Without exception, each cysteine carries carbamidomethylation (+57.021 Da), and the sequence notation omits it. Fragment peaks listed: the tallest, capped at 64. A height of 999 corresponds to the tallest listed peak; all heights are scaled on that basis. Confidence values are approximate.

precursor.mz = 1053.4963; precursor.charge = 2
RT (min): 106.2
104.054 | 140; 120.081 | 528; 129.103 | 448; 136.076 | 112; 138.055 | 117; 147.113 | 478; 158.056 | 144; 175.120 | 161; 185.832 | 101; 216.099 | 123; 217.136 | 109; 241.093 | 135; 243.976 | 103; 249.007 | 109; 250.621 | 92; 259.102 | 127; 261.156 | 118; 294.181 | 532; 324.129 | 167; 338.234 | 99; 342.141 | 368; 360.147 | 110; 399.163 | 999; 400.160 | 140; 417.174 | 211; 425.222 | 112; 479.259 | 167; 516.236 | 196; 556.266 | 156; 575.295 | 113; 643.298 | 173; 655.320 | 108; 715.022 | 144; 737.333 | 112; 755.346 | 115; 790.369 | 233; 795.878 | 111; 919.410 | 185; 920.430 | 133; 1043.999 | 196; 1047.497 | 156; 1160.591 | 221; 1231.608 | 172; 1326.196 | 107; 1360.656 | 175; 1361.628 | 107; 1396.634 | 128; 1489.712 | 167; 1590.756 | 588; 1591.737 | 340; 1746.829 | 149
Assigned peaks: 104.054: immonium M | 120.081: immonium F | 129.103: y1-H2O | 147.113: y1 | 158.056: b1 | 241.093: b2-H2O | 259.102: b2 | 294.181: y2 | 342.141: b3-H2O | 360.147: b3 | 399.163: b4-H2O | 417.174: b4 | 425.222: y3 | 516.236: b5 | 556.266: y4 | 643.298: y5 | 790.369: y6 | 795.878: y13 2+ | 919.410: y7 | 1047.497: y8 | 1160.591: y9 | 1231.608: y10 | 1360.656: y11 | 1489.712: y12 | 1590.756: y13 | 1746.829: y15
Top candidate: (+43.01)-NTTGVTEEALKEFSMMFK
Estimated confidence: near certain
Modifications: carbamylation on the N-terminus
Elemental formula: C91H144N22O31S2
Error: -1.4 ppm
Share of listed intensity explained: 68%
Protein's organism: Homo sapiens
Order taken from the database: none

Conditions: Species sampled: Homo sapiens. Conditions of this sample: material: kidney tissue; method: LC-MS/MS, Q Exactive HF. Protein cleavage by trypsin. Peptides were fragmented with HCD.